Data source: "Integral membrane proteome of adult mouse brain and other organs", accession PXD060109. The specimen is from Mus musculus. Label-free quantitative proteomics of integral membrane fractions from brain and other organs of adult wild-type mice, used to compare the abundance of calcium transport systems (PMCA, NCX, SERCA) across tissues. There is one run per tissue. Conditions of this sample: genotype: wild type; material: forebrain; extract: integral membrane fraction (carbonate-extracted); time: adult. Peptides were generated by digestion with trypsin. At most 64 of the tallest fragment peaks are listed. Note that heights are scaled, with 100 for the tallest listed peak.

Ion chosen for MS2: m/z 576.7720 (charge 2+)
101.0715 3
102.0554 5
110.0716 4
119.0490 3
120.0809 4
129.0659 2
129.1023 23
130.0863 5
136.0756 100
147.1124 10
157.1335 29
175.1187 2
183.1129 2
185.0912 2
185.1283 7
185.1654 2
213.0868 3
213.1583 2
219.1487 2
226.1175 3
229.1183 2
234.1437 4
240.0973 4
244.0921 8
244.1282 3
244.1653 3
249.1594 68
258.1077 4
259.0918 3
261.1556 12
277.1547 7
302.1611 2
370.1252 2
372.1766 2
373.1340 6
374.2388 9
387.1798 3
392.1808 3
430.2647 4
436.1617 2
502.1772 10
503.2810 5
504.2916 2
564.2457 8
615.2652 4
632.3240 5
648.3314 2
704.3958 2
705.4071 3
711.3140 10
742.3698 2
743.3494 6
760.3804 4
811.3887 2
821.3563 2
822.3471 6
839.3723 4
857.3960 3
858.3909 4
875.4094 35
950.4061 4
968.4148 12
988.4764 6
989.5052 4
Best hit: AIEQFC(+57.02)QEK
Probability correct: 0.99
PTMs: carbamidomethylation on C6; Elemental formula: C49H77N13O17S; Precursor mass error: +1.2 ppm; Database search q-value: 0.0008; Protein: Adenylate cyclase type 9 (Adcy9, P51830); Taxon: Mus musculus; Measured neutral mass: 1151.529 Da
Explained peaks:
101.0715 → imm. Q
102.0554 → imm. E
120.0809 → imm. F
129.1023 → y1-H2O
130.0863 → y1-NH3
147.1124 → y1
157.1335 → a2
185.1283 → b2
436.1617 → QFC(+57.02) internal
564.2457 → y4
711.3140 → y5
821.3563 → y6-H2O
822.3471 → y6-NH3
839.3723 → y6
950.4061 → y7-H2O
968.4148 → y7